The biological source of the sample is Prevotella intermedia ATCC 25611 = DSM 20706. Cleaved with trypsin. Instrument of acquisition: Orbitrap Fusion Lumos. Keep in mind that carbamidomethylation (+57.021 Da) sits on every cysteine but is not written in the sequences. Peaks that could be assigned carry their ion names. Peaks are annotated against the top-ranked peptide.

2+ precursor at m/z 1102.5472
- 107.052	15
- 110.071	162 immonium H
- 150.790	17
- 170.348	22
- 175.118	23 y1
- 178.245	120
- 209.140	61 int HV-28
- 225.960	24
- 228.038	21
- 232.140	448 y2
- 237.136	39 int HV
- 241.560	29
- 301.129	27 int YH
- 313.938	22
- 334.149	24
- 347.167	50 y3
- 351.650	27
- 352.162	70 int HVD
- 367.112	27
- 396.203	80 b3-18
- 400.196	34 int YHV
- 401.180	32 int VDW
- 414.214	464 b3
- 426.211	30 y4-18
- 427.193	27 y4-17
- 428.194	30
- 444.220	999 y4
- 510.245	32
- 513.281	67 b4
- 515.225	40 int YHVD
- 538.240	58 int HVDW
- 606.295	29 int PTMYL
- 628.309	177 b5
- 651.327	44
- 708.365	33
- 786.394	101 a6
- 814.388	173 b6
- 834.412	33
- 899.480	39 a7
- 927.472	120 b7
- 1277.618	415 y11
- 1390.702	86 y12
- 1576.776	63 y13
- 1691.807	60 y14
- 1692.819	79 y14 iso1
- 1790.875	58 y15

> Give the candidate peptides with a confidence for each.
LYHVDWIPTMYLIDPN(+0.98)GR
Confidence: 0.99